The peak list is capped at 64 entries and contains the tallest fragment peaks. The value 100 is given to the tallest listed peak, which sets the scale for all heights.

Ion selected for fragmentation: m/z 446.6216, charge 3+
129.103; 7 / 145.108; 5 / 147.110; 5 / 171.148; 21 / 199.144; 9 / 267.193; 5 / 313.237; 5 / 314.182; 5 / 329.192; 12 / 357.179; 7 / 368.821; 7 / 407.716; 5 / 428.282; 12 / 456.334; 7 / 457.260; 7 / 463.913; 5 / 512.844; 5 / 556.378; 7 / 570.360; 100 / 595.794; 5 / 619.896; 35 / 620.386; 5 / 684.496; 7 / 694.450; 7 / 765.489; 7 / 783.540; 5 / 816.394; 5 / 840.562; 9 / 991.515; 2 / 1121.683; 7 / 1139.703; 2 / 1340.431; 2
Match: VVDLAGVKKPALK
Estimated probability: 99%
Mods: none
Formula: C62H112N16O16
Mass error: -0.9 ppm
Matched intensity: 67%
Bonds covered: 8 of 12
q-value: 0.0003
Residues the ladder does not order: L4-A5, V7-K8, P10-L12
Peak assignments:
m/z 129.103: y1-H2O
m/z 147.110: y1
m/z 171.148: a2
m/z 199.144: b2
m/z 428.282: y4
m/z 512.844: y10 2+
m/z 556.378: y5
m/z 570.360: y11 2+
m/z 619.896: y12 2+
m/z 783.540: y7
m/z 840.562: y8
m/z 1121.683: y11-H2O
m/z 1139.703: y11

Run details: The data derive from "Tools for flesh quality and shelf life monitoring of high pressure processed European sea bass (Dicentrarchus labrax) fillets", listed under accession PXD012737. The sample was obtained from Dicentrarchus labrax. The proteins were cleaved with trypsin. The peptides were measured on TripleTOF 5600.